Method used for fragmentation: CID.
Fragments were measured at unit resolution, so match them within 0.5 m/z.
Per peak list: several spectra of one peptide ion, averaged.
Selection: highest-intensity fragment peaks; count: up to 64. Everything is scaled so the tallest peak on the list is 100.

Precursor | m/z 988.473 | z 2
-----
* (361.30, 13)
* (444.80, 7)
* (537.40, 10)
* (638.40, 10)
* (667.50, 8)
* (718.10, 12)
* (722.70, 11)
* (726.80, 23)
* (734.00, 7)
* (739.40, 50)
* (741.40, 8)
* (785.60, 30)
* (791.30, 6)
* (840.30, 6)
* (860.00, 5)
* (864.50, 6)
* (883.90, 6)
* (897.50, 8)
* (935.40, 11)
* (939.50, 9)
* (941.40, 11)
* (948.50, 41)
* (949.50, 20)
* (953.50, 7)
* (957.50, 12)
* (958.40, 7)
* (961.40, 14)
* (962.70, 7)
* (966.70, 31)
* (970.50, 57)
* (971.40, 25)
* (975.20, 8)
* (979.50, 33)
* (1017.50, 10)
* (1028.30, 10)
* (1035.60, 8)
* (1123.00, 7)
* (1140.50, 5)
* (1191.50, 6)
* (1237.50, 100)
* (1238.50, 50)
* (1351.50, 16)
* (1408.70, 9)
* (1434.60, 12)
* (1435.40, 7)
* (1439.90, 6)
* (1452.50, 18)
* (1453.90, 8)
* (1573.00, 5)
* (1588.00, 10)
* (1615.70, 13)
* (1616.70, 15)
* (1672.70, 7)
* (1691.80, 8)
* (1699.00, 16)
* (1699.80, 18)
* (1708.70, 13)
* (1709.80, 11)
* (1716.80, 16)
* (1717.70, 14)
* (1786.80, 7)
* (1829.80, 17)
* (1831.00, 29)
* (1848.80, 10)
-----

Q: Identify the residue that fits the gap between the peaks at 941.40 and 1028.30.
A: Here the gap is 86.90, a match for serine (S) with its residue mass of 87.03.

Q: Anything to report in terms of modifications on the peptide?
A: Yes: cyclisation to pyroglutamate on Q1.

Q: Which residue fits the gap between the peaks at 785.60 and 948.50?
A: The residue mass of tyrosine (Y) is 163.06, which matches the gap of 162.90.

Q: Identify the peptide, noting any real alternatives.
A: Q(pyro)RPTATFYSSDNTYTLK, probability 99%

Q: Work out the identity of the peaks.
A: y3 (361.30), y6 (739.40), y8 (941.40), y9 (1028.30), y10 (1191.50), y12 (1439.90), y15 (1708.70), b5 (537.40), b6 (638.40), b7 (785.60), b8 (948.50), b9 (1035.60), b11 (1237.50), b12 (1351.50), b13 (1452.50), b13 2+ (726.80), b14 (1615.70), b15 (1716.80), b16 (1829.80), y15-NH3 (1691.80), b9-H2O (1017.50), b13-H2O (1434.60), prec-H2O 2+ (979.50), b8 M+1 (949.50), b11 M+1 (1238.50), b13-H2O M+1 (1435.40), b14 M+1 (1616.70), y15 M+1 (1709.80), b15 M+1 (1717.70)

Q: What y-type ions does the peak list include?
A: y3, y6, y8, y9, y10, y12 and y15.

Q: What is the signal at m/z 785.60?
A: mz=785.60; ion=b7; description=the first 7 residues (QRPTATF), charge 1+